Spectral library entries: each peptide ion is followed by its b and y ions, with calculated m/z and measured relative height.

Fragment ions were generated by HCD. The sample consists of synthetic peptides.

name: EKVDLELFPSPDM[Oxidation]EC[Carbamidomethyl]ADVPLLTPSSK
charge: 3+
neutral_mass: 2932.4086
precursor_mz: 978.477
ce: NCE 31
masses: [1416.704, 1370.684, 1287.661, 1158.604, 1127.631, 1071.572, 1056.594, 1053.990, 1046.466, 996.932, 980.456, 974.519, 941.567, 931.929, 888.413, 842.498, 827.451, 745.445, 714.367, 632.361, 585.324, 519.277, 472.240, 421.753, 418.230, 357.213, 321.177, 258.145, 234.145, 147.113]
heights: [3, 3, 8, 8, 12, 1, 14, 8, 2, 2, 20, 28, 12, 2, 14, 94, 18, 5, 9, 14, 5, 38, 5, 9, 100, 5, 5, 4, 7, 3]
label: ["y(13)", "b(12)", "y(12)", "b(10)", "y(11)", "b(9)", "y(10)", "y(19)(2+)", "b(18)(2+)", "b(17)(2+)", "y(18)(2+)", "b(8)", "y(9)", "y(17)(2+)", "y(16)(2+)", "y(8)", "b(7)", "y(7)", "b(6)", "y(6)", "b(5)", "y(5)", "b(4)", "y(8)(2+)", "y(4)", "b(3)", "y(3)", "b(2)", "y(2)", "y(1)"]

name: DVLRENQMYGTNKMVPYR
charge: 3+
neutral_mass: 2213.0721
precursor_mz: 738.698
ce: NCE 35
masses: [1421.648, 1359.655, 1307.605, 1228.614, 1206.557, 1149.536, 1065.551, 1008.530, 1000.496, 986.472, 943.954, 907.482, 865.903, 855.432, 840.895, 801.382, 793.439, 775.375, 727.373, 680.331, 665.344, 654.306, 614.811, 613.330, 603.782, 534.303, 533.279, 504.768, 493.740, 484.288, 454.245, 435.235, 428.220, 397.223, 364.190, 338.182, 328.187, 218.121, 215.103, 175.119]
heights: [1, 1, 2, 10, 7, 9, 28, 8, 3, 33, 1, 21, 1, 55, 6, 1, 24, 2, 30, 3, 95, 1, 5, 12, 1, 70, 8, 4, 4, 8, 6, 100, 31, 7, 7, 6, 2, 1, 27, 53]
label: ["b(12)", "y(11)", "b(11)", "y(10)", "b(10)", "b(9)", "y(9)", "y(8)", "y(16)(2+)", "b(8)", "y(15)(2+)", "y(7)", "y(14)(2+)", "b(7)", "b(14)(2+)", "y(13)(2+)", "y(6)", "b(13)(2+)", "b(6)", "y(11)(2+)", "y(5)", "b(11)(2+)", "y(10)(2+)", "b(5)", "b(10)(2+)", "y(4)", "y(9)(2+)", "y(8)(2+)", "b(8)(2+)", "b(4)", "y(7)(2+)", "y(3)", "b(7)(2+)", "y(6)(2+)", "b(6)(2+)", "y(2)", "b(3)", "y(3)(2+)", "b(2)", "y(1)"]

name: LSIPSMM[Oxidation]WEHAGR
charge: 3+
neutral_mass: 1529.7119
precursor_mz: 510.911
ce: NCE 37
masses: [1120.466, 1033.434, 902.394, 755.358, 609.263, 569.279, 560.737, 517.221, 451.701, 440.236, 378.183, 303.178, 232.140, 201.123, 175.119]
heights: [14, 6, 17, 83, 45, 47, 29, 6, 15, 69, 5, 37, 21, 67, 100]
label: ["y(9)", "y(8)", "y(7)", "y(6)", "y(10)(2+)", "y(5)", "y(9)(2+)", "y(8)(2+)", "y(7)(2+)", "y(4)", "y(6)(2+)", "y(3)", "y(2)", "b(2)", "y(1)"]

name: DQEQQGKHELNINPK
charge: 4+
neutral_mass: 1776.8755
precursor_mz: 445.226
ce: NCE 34
masses: [964.521, 827.462, 654.302, 639.352, 585.336, 575.322, 546.812, 540.739, 512.271, 482.764, 476.218, 471.293, 469.256, 414.235, 373.135, 358.208, 244.166, 244.093, 236.150, 147.113, 122.586]
heights: [4, 9, 3, 7, 33, 27, 10, 5, 6, 20, 4, 18, 3, 2, 3, 32, 100, 26, 3, 86, 2]
label: ["y(8)", "y(7)", "b(11)(2+)", "y(11)(2+)", "y(5)", "y(10)(2+)", "y(9)(2+)", "b(9)(2+)", "y(13)(3+)", "y(8)(2+)", "b(8)(2+)", "y(4)", "y(12)(3+)", "y(7)(2+)", "b(3)", "y(3)", "y(2)", "b(2)", "y(4)(2+)", "y(1)", "y(2)(2+)"]

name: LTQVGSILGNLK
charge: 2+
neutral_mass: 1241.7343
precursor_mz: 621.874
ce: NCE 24
masses: [1129.658, 1096.636, 1028.610, 983.552, 900.551, 869.509, 812.488, 801.483, 744.461, 699.404, 657.429, 586.320, 565.332, 544.345, 514.809, 499.287, 442.266, 431.261, 374.240, 343.198, 260.197, 215.139, 147.113]
heights: [5, 5, 27, 3, 54, 2, 5, 100, 17, 5, 10, 5, 18, 20, 48, 6, 24, 23, 5, 28, 8, 16, 7]
label: ["y(11)", "b(11)", "y(10)", "b(10)", "y(9)", "b(9)", "b(8)", "y(8)", "y(7)", "b(7)", "y(6)", "b(6)", "y(11)(2+)", "y(5)", "y(10)(2+)", "b(5)", "b(4)", "y(4)", "y(3)", "b(3)", "y(2)", "b(2)", "y(1)"]

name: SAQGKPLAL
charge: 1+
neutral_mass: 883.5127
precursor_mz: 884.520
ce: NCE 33
masses: [753.425, 726.451, 682.388, 598.392, 569.304, 541.371, 472.251, 413.276, 344.156, 316.223, 287.135, 203.139, 159.076]
heights: [34, 3, 30, 15, 27, 26, 35, 84, 100, 7, 79, 8, 57]
label: ["b(8)", "y(7)", "b(7)", "y(6)", "b(6)", "y(5)", "b(5)", "y(4)", "b(4)", "y(3)", "b(3)", "y(2)", "b(2)"]

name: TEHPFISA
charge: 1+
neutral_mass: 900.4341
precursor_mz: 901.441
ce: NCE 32
masses: [812.394, 725.362, 671.351, 612.278, 534.292, 465.209, 368.156, 290.171, 177.087]
heights: [7, 24, 10, 33, 44, 5, 100, 9, 6]
label: ["b(7)", "b(6)", "y(6)", "b(5)", "y(5)", "b(4)", "b(3)", "y(3)", "y(2)"]